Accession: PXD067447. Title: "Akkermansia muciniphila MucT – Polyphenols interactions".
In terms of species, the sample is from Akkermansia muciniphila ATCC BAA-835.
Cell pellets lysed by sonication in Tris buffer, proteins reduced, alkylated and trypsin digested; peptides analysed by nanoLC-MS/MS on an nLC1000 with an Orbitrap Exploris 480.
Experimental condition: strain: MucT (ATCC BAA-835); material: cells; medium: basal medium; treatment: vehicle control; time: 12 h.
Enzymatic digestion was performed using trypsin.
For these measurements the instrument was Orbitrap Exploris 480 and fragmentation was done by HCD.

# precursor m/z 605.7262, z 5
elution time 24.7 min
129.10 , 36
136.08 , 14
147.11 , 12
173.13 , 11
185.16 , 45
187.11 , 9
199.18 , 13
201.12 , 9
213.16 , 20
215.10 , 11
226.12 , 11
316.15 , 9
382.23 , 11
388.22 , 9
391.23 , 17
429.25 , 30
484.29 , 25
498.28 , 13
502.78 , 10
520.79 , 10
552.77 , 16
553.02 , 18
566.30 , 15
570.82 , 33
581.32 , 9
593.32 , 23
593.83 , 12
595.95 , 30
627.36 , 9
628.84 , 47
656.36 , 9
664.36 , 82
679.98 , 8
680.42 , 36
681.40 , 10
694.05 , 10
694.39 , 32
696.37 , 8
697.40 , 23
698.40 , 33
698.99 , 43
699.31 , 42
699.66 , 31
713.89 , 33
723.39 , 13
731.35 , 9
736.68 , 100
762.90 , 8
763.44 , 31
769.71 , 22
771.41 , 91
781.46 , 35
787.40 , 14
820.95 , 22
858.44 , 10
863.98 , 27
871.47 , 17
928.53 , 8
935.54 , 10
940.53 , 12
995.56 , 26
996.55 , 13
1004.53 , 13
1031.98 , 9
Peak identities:
  570.82 y9^2+
  627.36 y10^2+ +I
  863.98 y14^2+
  694.05 y17^3+ +PQK
  656.36 b6
  787.40 b7 +M
  858.44 b8 +A
  199.18 a2
  136.08 Y immonium
Plausible peptides:
  ILEKGDMASPQKPVYNISLNHTKWVR, probability 0.70
  ILEKGDMASPQKPVYNLSLNHTKWVR, probability 0.20
Mass alone cannot separate the I and L versions.
Neutral mass: 3023.595 Da
Likely co-fragmented peptide: KAVQGPVTVDVAASYLQKHPNAK, charge 4, m/z 606.09; its peaks: y1 147.11, y4 429.25, b5 484.29, y5 566.30, b8 781.46, y8 935.54